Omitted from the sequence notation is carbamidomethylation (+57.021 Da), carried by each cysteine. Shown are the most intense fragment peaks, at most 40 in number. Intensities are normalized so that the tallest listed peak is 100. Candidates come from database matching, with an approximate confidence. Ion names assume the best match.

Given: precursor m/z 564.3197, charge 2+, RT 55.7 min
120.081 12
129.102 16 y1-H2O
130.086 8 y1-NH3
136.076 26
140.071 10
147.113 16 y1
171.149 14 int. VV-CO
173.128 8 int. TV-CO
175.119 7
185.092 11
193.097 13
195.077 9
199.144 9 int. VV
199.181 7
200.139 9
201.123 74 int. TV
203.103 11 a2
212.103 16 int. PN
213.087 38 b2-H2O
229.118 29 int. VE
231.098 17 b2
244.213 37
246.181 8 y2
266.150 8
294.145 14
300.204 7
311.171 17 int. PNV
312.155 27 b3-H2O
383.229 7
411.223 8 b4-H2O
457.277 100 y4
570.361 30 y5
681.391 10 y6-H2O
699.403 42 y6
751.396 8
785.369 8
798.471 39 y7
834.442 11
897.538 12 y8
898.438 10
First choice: ETVVEIPNVK - 0.99
Modifications: none | Molecular formula: C50H86N12O17 | Calculated mass: 1126.6234 Da | Error: +1.3 ppm | Explained intensity: 72% | Bond coverage: 7 of 9 | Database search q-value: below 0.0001 | From protein: Cdc48-like protein, putative (EHI_176970, C4LY22)

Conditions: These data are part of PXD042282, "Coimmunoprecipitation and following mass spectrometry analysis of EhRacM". The sample under study is from Entamoeba histolytica HM-1:IMSS. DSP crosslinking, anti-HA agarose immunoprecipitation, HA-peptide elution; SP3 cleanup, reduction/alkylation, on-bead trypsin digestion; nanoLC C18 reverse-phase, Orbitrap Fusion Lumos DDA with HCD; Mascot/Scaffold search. Sample details: strain: HM-1:IMSS; material: trophozoites; genotype: HA-EhRacM overexpression; treatment: DSP crosslinking; medium: BIS medium; extract: anti-HA co-immunoprecipitation eluate. The protease used was trypsin. For these measurements the instrument was Orbitrap Fusion Lumos.